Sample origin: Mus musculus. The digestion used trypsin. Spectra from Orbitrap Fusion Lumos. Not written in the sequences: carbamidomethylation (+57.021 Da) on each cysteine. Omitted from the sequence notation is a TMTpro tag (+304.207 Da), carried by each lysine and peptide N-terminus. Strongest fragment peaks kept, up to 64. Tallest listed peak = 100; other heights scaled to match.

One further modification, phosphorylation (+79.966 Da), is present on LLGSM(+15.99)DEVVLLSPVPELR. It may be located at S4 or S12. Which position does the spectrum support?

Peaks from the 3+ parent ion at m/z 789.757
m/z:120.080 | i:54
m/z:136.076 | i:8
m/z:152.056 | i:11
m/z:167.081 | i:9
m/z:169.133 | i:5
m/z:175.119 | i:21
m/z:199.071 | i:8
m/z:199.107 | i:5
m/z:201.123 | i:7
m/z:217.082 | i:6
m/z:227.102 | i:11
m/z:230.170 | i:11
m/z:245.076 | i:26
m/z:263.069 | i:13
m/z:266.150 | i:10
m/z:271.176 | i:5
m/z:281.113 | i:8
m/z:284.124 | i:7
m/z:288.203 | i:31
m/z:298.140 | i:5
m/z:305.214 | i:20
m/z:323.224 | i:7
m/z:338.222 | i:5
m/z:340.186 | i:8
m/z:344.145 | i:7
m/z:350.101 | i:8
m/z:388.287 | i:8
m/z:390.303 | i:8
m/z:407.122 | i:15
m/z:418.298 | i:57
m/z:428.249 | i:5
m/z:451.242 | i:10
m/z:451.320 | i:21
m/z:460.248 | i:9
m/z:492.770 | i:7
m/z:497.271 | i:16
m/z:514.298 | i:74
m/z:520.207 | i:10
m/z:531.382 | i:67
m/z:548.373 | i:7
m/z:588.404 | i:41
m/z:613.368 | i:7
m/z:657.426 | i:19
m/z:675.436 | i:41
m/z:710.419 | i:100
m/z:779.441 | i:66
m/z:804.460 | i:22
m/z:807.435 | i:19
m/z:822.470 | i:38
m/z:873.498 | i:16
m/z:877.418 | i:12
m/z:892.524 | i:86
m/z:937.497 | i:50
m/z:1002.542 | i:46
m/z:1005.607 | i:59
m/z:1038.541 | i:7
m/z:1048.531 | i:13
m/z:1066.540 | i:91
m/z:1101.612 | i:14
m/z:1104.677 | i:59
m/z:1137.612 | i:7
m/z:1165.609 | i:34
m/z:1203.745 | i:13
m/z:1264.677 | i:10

Evidence: b4 at 675.436, b6 at 937.497 and b7 at 1066.540. Fits S12. Does not fit S4. S12 carries the modification: LLGSM(+15.99)DEVVLLS(+79.97)PVPELR.

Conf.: 99%
Fragment ions:
175.119  y1
199.107  int(PE-CO)
217.082  int(DE-CO)
227.102  int(PE)
245.076  int(DE)
263.069  int(M(+15.99)D)
271.176  y2-NH3
288.203  y2
305.214  intact tag
340.186  int(PEL)
344.145  int(DEV)
350.101  int(SM(+15.99)D)
390.303  a1
407.122  int(GSM(+15.99)D)
418.298  b1
497.271  y4-NH3
514.298  y4
531.382  b2
588.404  b3
613.368  y5
657.426  b4-H2O
675.436  b4
710.419  y6
779.441  y7-H3PO4
804.460  b5-H2O
822.470  b5
873.498  b6-CH4SO
877.418  y7
892.524  y8-H3PO4
937.497  b6
1002.542  b7-CH4SO
1005.607  y9-H3PO4
1038.541  a7
1048.531  b7-H2O
1066.540  b7
1101.612  b8-CH4SO
1104.677  y10-H3PO4
1137.612  a8
1165.609  b8
1203.745  y11-H3PO4
1264.677  b9